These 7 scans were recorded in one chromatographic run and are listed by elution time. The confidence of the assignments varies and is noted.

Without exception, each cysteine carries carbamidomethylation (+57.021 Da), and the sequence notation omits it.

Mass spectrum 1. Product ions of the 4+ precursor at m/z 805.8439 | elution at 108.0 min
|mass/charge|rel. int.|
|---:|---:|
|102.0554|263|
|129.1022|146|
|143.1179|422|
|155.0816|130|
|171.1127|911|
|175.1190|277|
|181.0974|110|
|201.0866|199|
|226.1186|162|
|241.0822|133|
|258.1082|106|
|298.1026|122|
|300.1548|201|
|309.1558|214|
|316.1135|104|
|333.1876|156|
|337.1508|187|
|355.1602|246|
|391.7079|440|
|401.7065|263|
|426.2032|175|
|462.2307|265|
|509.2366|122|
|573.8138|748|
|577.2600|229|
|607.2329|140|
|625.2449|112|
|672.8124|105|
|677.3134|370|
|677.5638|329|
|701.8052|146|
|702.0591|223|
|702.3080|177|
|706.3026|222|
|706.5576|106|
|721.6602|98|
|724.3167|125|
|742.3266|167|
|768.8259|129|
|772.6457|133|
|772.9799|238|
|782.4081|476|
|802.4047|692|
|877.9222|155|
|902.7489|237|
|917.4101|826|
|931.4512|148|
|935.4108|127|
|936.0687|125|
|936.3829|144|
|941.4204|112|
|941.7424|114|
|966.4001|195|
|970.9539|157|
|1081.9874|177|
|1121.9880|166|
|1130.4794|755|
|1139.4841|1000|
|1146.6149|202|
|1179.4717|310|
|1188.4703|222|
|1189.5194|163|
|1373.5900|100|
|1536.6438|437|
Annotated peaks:
y1 +R	175.1190
y6	782.4081
y6 2+	391.7079
y10	1146.6149
y10 2+	573.8138
b2 +VA	171.1127
b3 +E	300.1548
y16-H3PO4 2+	877.9222
y18-H3PO4 2+	970.9539
y21-H2O 2+	1188.4703
a2	143.1179
int. PGA	226.1186
int. GAE	258.1082
int. GEE-H2O	298.1026
int. GEE	316.1135
int. AEPG	355.1602
immonium E	102.0554
Putative peptide: VAEPGAEATS[+79.9663]STGEES[+79.9663]GSEHPPAVPMHNKR at M+1, 0.15 or VAEPGAEATSS[+79.9663]TGEES[+79.9663]GSEHPPAVPMHNKR at M+1, 0.10 or VAEPGAEATS[+79.9663]STGEESGS[+79.9663]EHPPAVPMHNKR at M+1, 0.10 or VAEPGAEATSS[+79.9663]TGEESGS[+79.9663]EHPPAVPMHNKR at M+1, 0.05 or another sequence or form, 0.60

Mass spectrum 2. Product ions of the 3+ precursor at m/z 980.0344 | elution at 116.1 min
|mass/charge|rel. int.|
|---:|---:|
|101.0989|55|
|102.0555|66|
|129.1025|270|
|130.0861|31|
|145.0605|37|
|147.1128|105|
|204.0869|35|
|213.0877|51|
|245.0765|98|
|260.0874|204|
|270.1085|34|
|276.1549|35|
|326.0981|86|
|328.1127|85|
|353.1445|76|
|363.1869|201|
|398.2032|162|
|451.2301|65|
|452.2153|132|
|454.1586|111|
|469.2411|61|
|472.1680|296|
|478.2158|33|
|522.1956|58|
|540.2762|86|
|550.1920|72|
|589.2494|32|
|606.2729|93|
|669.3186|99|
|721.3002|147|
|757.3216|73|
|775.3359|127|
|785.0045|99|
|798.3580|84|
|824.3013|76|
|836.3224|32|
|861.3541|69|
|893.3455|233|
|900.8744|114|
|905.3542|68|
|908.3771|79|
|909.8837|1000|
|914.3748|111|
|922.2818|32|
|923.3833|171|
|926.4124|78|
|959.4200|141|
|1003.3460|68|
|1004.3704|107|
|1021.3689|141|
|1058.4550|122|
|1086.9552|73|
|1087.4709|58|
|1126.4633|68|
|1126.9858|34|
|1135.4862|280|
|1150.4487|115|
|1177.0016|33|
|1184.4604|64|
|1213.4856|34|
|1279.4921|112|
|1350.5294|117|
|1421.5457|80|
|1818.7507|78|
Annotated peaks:
y1 +K	147.1128
y2 +E	276.1549
y3 +S	363.1869
y4 +D	478.2158
y5 +Q	606.2729
y6 +D	721.3002
y7 +D	836.3224
y8 +G	893.3455
y10 +EQ	1150.4487
y11 +E	1279.4921
y12 +A	1350.5294
y14 2+ +KA	775.3359
y16 2+ +GD	861.3541
y17 +P	1818.7507
y17 2+	909.8837
y18 2+ +V	959.4200
b2 +SG	145.0605
b3 +D	260.0874
y1-H2O	129.1025
y1-NH3	130.0861
y5-NH3	589.2494
y9-NH3	1004.3704
y17-H2O 2+	900.8744
y20-H3PO4 2+	1058.4550
y21-H3PO4 2+	1086.9552
y22-H3PO4 2+	1135.4862
b5-H3PO4	472.1680
b9-H3PO4	922.2818
int. DE	245.0765
int. PGD	270.1085
int. PGDK	398.2032
int. PGDKA	469.2411
int. PGDKAA	540.2762
int. PGS[+79.9663]EV	550.1920
immonium E	102.0555
Putative peptide: SGDET[+79.9663]PGS[+79.9663]EVPGDKAAEEQGDDQDSEK at M+1, 0.98
Modifications: phosphorylation on T5 and phosphorylation on S8; Theoretical neutral mass: 2936.0758 Da; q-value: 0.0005; Species: Homo sapiens

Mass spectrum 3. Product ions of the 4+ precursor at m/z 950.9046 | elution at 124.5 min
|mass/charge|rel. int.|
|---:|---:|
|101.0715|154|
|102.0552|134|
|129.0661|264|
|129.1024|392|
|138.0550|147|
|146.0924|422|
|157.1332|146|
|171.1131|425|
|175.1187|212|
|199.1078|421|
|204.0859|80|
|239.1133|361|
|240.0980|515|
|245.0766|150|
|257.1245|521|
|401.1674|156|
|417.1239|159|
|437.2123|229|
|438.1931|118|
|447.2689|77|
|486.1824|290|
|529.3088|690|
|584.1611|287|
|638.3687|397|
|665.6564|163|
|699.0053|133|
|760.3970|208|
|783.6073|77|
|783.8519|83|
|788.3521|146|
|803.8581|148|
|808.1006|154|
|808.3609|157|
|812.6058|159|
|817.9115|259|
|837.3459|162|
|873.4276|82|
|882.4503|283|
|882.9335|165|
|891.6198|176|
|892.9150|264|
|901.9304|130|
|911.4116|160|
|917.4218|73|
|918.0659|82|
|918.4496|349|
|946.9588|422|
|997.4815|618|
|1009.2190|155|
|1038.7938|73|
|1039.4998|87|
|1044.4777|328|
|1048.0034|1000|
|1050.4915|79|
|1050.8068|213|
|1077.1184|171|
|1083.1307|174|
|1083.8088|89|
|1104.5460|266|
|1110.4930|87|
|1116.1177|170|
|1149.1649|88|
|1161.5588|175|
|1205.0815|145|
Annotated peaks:
y1 +R	175.1187
y5	529.3088
y8 2+ +VHK	447.2689
y11 2+ +RPE	638.3687
y13 2+ +ED	760.3970
y14 2+ +D	817.9115
y16 2+ +EE	946.9588
y17 2+ +T	997.4815
y18 2+ +T	1048.0034
y18 3+	699.0053
y19 2+ +L	1104.5460
y20 2+ +N	1161.5588
y21 2+ +S	1205.0815
b2 +QQ	257.1245
y15-H2O 2+	873.4276
y18-NH3 2+	1039.4998
b2-H2O	239.1133
b2-NH3	240.0980
b4-H3PO4	437.2123
a1	101.0715
int. PT-CO	171.1131
int. PT	199.1078
int. ED	245.0766
immonium E	102.0552
Putative peptide: QQPT[+79.9663]PTS[+79.9663]DSSSDSNLTTEEDEDRPEVHKPISGR at M+1, 0.10 or QQPT[+79.9663]PTSDS[+79.9663]SSDSNLTTEEDEDRPEVHKPISGR at M+1, 0.10 or QQPT[+79.9663]PTSDSS[+79.9663]SDSNLTTEEDEDRPEVHKPISGR at M+1, 0.10 or QQPT[+79.9663]PTSDSSS[+79.9663]DSNLTTEEDEDRPEVHKPISGR at M+1, 0.05 or another sequence or form, 0.65

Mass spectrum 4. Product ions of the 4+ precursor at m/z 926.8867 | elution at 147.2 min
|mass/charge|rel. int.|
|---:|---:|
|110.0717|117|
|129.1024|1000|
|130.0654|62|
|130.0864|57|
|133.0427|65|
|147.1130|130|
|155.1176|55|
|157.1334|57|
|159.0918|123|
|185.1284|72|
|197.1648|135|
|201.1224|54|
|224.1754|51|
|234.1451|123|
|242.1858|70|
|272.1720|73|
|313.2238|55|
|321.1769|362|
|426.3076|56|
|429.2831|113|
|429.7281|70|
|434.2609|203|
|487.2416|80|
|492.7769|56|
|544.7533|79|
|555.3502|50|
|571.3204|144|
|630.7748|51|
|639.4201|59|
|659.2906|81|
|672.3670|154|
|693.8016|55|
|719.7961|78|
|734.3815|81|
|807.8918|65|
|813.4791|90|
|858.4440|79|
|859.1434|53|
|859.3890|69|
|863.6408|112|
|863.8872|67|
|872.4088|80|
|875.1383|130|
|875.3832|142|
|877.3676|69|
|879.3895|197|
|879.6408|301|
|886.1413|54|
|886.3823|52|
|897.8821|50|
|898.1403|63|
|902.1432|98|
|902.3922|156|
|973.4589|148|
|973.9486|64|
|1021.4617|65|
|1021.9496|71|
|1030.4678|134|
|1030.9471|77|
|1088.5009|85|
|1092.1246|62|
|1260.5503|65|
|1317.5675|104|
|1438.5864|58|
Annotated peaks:
y1 +K	147.1130
y2 +S	234.1451
y3 +S	321.1769
y4 +L	434.2609
y5 +H	571.3204
y6 +T	672.3670
y7 +W	858.4440
y7 2+	429.7281
y8 2+ +D	487.2416
y9 +D	1088.5009
y9 2+	544.7533
y11 +GD	1260.5503
y11 2+	630.7748
y12 +G	1317.5675
y12 2+	659.2906
b2 +KI	242.1858
b3 +A	313.2238
b4 +L	426.3076
b5 +E	555.3502
b9 2+	492.7769
b13 2+	734.3815
b14 2+ +M[+15.9949]	807.8918
b15 2+ +E	872.4088
b18 2+ +SDN	1030.4678
y1-H2O	129.1024
y1-NH3	130.0864
y13-H3PO4 2+	693.8016
b2-H2O	224.1754
b18-H2O 2+	1021.4617
b18-NH3 2+	1021.9496
p-H3PO4 4+	902.1432
int. IA-CO	157.1334
int. IA	185.1284
int. LS	201.1224
immonium H	110.0717
immonium C(cam)	133.0427
immonium W	159.0918
p-H3PO4 4+ M+1	902.3922
Putative peptide: KIALESEGRPEEQM[+15.9949]ESDNCS[+79.9663]GGDDDWTHLSSK at M+1, 0.80 or KIALESEGRPEEQM[+15.9949]ES[+79.9663]DNCSGGDDDWTHLSSK at M+1, 0.20
Species: Homo sapiens

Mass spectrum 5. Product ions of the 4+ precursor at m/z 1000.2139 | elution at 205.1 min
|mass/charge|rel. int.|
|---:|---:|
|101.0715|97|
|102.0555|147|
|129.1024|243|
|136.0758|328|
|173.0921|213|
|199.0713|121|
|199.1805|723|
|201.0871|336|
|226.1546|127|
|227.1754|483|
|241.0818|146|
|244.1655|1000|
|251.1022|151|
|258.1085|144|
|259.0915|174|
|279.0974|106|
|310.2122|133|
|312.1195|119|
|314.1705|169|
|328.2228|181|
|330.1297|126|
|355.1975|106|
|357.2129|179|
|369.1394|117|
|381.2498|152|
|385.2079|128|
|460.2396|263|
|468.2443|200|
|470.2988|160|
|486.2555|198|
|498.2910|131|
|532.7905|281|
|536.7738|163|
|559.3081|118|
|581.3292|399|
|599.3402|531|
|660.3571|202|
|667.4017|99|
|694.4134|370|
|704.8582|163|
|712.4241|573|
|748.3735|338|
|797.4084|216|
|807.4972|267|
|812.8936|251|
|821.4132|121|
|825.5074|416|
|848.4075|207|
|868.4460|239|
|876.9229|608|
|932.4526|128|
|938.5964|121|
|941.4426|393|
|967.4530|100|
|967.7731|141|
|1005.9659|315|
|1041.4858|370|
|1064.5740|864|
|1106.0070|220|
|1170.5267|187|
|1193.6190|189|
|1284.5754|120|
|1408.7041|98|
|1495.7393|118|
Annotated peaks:
y2 +PK	244.1655
y4 +SE	460.2396
y5 +V	559.3081
y6 +T	660.3571
y7 +H	797.4084
y8 +A	868.4460
y10 +PV	1064.5740
y10 2+	532.7905
y11 +E	1193.6190
y13 +SQ	1408.7041
y13 2+	704.8582
y14 +S	1495.7393
y14 2+	748.3735
y15 2+ +E	812.8936
y16 2+ +A	848.4075
y17 2+ +G	876.9229
y18 2+ +E	941.4426
y19 2+ +E	1005.9659
y20 2+ +A	1041.4858
y21 2+ +E	1106.0070
y22 2+ +E	1170.5267
b2 +LL	227.1754
b3 +T	328.2228
b5 +AA	470.2988
b6 +E	599.3402
b7 +L	712.4241
b8 +L	825.5074
b9 +L	938.5964
y1-H2O	129.1024
y2-H2O	226.1546
y3-H2O	355.1975
b3-H2O	310.2122
b4-H2O	381.2498
b6-H2O	581.3292
b7-H2O	694.4134
b8-H2O	807.4972
a2	199.1805
int. TA	173.0921
int. AE	201.0871
int. EE-H2O	241.0818
int. DY-CO	251.1022
int. QE	258.1085
int. EE	259.0915
int. DY	279.0974
int. EEA-H2O	312.1195
int. AEL	314.1705
int. EEA	330.1297
int. LTAA	357.2129
int. AAEL	385.2079
immonium Q	101.0715
immonium E	102.0555
immonium Y	136.0758
Putative peptide: LLTAAELLLDYDT[+79.9663]GSEEAEEGAESSQEPVAHTVSEPK at M+2, 0.45 or LLTAAELLLDYDTGS[+79.9663]EEAEEGAESSQEPVAHTVSEPK at M+2, 0.40 or LLTAAELLLDY[+79.9663]DTGSEEAEEGAESSQEPVAHTVSEPK at M+2, 0.10
Species: Homo sapiens

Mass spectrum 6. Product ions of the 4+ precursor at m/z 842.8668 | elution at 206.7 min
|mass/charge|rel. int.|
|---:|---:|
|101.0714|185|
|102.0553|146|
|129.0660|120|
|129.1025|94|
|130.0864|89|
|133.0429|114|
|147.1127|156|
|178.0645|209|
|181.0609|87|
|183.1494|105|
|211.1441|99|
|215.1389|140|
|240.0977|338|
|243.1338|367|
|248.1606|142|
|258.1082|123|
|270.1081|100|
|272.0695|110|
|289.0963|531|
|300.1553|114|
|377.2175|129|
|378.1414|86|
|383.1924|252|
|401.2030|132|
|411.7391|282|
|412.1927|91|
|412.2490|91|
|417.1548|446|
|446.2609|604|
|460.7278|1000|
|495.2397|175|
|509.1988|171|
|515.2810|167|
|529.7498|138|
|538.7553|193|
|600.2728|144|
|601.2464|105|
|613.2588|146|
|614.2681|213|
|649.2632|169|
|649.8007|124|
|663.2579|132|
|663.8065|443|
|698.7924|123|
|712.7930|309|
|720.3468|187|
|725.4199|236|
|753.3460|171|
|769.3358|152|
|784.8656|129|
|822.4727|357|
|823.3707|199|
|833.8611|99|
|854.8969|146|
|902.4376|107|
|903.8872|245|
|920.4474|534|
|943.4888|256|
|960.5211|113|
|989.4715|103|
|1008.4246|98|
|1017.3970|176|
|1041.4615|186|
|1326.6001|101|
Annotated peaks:
y1 +K	147.1127
y2 +T	248.1606
y4 +PT	446.2609
y5 +S[+79.9663]	613.2588
y8 +PPL	920.4474
y8 2+	460.7278
b2 +CQ	289.0963
b3 +Q	417.1548
b10 2+	663.2579
b11 2+ +V	712.7930
b12 2+ +L	769.3358
b13 2+ +E	833.8611
y1-H2O	129.1025
y1-NH3	130.0864
y5-H3PO4	515.2810
y7-H3PO4	725.4199
y8-H3PO4	822.4727
y8-H2O	902.4376
y8-H3PO4 2+	411.7391
y9-H3PO4	989.4715
y9-H3PO4 2+	495.2397
y10-H3PO4 2+	538.7553
b2-NH3	272.0695
b6-H3PO4	753.3460
b8-H3PO4	1017.3970
b8-H3PO4 2+	509.1988
b10-H3PO4 2+	614.2681
b11-H3PO4	1326.6001
b11-H3PO4 2+	663.8065
b12-H3PO4 2+	720.3468
b13-H3PO4 2+	784.8656
b15-H2O 2+	903.8872
a1	133.0429
int. PL-CO	183.1494
int. PL	211.1441
int. TI	215.1389
int. EQ-H2O	240.0977
int. LE	243.1338
int. EQ	258.1082
int. LEG	300.1553
int. S[+79.9663]PL	378.1414
int. LEGT	401.2030
immonium Q	101.0714
immonium E	102.0553
Putative peptide: CQQPRT[+79.9663]PS[+79.9663]PLVLEGTIEQSS[+79.9663]PPLS[+79.9663]PTTK, 0.98
Modifications: phosphorylation on T6, phosphorylation on S8, phosphorylation on S20 and phosphorylation on S24; Theoretical neutral mass: 3367.4251 Da; Species: Homo sapiens

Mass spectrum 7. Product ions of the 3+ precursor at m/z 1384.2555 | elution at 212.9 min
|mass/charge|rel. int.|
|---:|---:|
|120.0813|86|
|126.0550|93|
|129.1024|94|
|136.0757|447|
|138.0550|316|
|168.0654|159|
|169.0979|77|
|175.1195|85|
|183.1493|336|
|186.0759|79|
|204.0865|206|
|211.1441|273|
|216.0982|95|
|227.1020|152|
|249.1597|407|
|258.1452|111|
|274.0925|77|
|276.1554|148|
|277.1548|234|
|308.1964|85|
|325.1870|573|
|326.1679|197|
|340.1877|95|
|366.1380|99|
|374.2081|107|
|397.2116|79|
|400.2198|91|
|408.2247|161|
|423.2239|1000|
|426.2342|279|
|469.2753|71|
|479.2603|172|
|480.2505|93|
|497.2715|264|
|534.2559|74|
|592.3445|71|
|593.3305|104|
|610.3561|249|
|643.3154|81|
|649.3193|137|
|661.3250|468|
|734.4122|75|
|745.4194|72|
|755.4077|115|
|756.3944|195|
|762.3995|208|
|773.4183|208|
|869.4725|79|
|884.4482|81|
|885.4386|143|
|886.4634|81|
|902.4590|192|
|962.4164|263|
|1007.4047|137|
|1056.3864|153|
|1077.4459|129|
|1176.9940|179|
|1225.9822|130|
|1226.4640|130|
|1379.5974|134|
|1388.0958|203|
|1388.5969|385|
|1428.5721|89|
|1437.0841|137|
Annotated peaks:
y2 +EK	276.1554
y6	661.3250
y9 +GED	962.4164
y10 +D	1077.4459
b2 +YL	277.1548
b3 +P	374.2081
b7	773.4183
y1-H2O	129.1024
y2-H2O	258.1452
y6-H2O	643.3154
y20-H3PO4 2+	1056.3864
y23-H3PO4 2+	1225.9822
y27-H3PO4 2+	1437.0841
b7-H2O	755.4077
b7-NH3	756.3944
b8-NH3	869.4725
a2	249.1597
a7	745.4194
int. PPL	308.1964
int. PLN	325.1870
int. PEL	340.1877
int. LNTA	400.2198
int. PPLD	423.2239
int. PLNT	426.2342
int. PLNTA	497.2715
int. PLNTAL	610.3561
int. PPLDPE	649.3193
immonium Y	136.0757
Putative peptide: YLPLNTALYEPPLDPELPALDS[+79.9663]DGDS[+79.9663]DDGEDGRGDEK at M+2, 0.90
Modifications: phosphorylation on S22 and phosphorylation on S26; Theoretical neutral mass: 4147.7348 Da; Species: Homo sapiens

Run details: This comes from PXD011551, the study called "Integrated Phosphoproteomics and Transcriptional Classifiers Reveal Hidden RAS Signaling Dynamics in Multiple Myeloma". The sample was obtained from Homo sapiens. Conditions of this sample: health: multiple myeloma; strain: MM.1S; extract: phosphopeptide enrichment (Fe3+-IMAC). Proteins were proteolysed with trypsin. Fragmentation: HCD; instrument: Q Exactive Plus.